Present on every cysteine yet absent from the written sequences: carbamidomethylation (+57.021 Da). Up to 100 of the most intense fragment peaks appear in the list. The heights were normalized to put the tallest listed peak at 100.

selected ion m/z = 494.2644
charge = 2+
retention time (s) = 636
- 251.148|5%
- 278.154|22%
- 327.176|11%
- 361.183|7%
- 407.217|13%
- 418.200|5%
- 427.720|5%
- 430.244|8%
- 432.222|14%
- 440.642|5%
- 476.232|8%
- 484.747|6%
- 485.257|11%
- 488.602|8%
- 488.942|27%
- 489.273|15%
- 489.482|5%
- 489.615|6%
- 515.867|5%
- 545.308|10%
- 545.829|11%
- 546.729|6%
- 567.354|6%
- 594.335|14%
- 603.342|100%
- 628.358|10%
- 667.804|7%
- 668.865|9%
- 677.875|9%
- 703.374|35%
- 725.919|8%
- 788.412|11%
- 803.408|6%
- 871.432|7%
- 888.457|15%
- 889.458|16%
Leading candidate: VGQGTLAGER
Estimated confidence: secure
PTMs: none | Chemical formula: C40H70N14O15 | Bond coverage: 5 of 9 | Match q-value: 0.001 | Protein: Peptidyl-tRNA hydrolase (pth, Q1D292) | Precursor neutral mass: 986.514 Da | Residues the ladder does not order: G2-Q3, G4-T5, G8-R10
Peaks accounted for: 361.183 -> y3+ +GER | 432.222 -> y4+ +A | 545.308 -> y5+ +L | 703.374 -> y7+ +GT | 888.457 -> y9+ +GQ | 407.217 -> y8-H2O++ | 871.432 -> y9-NH3+ | 485.257 -> precursor-H2O++ | 889.458 -> y9+ 13C

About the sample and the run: The biological material was derived from Myxococcus xanthus DK 1622. Sample details: strain: DK1622 background; material: cells. Enzyme used for proteolysis: trypsin. How were the spectra acquired? On Orbitrap Exploris 480, using HCD.